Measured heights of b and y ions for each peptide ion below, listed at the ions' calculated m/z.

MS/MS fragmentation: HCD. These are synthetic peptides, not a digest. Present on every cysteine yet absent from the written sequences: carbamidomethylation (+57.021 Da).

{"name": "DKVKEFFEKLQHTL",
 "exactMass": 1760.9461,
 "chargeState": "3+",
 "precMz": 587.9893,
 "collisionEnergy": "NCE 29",
 "ions": [[759.919, 100, "y12²⁺"], [576.308, 95, "b9²⁺"], [233.150, 89, "y2"], [765.409, 79, "b12²⁺"], [710.385, 68, "y11²⁺"], [244.129, 63, "b2"], [343.198, 53, "b3"], [132.102, 42, "y1"], [611.351, 37, "y5"], [370.208, 32, "y3"], [498.267, 26, "y4"], [739.446, 26, "y6"], [632.850, 21, "b10²⁺"], [1023.515, 21, "b8"], [508.282, 16, "y8²⁺"], [512.261, 16, "b8²⁺"], [581.816, 16, "y9²⁺"], [600.335, 16, "b5"], [646.338, 16, "y10²⁺"], [696.880, 16, "b11²⁺"], [747.404, 16, "b6"], [868.489, 16, "y7"], [434.748, 11, "y7²⁺"], [447.740, 11, "b7²⁺"], [815.933, 11, "b13²⁺"], [894.472, 11, "b7"], [1162.625, 11, "y9"], [374.205, 5, "b6²⁺"], [471.293, 5, "b4"]]}

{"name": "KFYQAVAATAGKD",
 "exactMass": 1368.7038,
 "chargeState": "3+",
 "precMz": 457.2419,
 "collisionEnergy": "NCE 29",
 "ions": [[638.330, 100, "b5"], [633.320, 66, "y7"], [491.246, 49, "y5"], [562.283, 40, "y6"], [319.161, 36, "y3"], [390.198, 36, "y4"], [737.398, 31, "b6"], [567.293, 23, "b4"], [621.312, 21, "y12²⁺"], [284.150, 20, "b4²⁺"], [808.435, 20, "b7"], [262.140, 16, "y2"], [319.668, 14, "b5²⁺"], [246.127, 9, "y5²⁺"], [369.203, 8, "b6²⁺"], [134.045, 7, "y1"], [879.472, 6, "b8"], [732.389, 5, "y8"], [404.721, 4, "b7²⁺"], [281.645, 3, "y6²⁺"], [440.240, 2, "b8²⁺"], [276.171, 1, "b2"], [366.698, 1, "y8²⁺"]]}

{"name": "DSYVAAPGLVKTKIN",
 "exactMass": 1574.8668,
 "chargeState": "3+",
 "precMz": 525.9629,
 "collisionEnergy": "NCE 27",
 "ions": [[556.345, 100, "y11²⁺"], [485.308, 86, "y9²⁺"], [605.880, 53, "y12²⁺"], [520.827, 30, "y10²⁺"], [366.130, 18, "b3"], [687.411, 13, "y13²⁺"], [133.061, 9, "y1"], [203.066, 8, "b2"], [969.609, 7, "y9"], [465.198, 6, "b4"], [603.382, 4, "y5"], [702.451, 4, "y6"], [246.145, 3, "y2"], [475.287, 2, "y4"], [872.556, 2, "y8"]]}

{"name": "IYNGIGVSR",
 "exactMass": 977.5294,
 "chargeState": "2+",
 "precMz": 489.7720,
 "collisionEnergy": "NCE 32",
 "ions": [[702.389, 100, "y7"], [418.241, 34, "y4"], [588.346, 32, "y6"], [865.453, 32, "y8"], [277.155, 15, "b2"], [531.325, 8, "y5"], [175.119, 5, "y1"], [262.151, 4, "y2"], [448.219, 3, "b4"], [361.219, 2, "y3"], [391.198, 2, "b3"]]}

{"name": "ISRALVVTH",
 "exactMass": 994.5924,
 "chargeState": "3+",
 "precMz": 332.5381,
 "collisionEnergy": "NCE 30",
 "ions": [[156.077, 100, "y1"], [257.124, 37, "y2"], [441.761, 33, "y8²⁺"], [428.262, 15, "b4"], [541.346, 14, "b5"], [356.193, 13, "y3"], [455.261, 4, "y4"], [640.414, 3, "b6"], [201.123, 2, "b2"], [398.245, 2, "y7²⁺"], [214.634, 1, "b4²⁺"]]}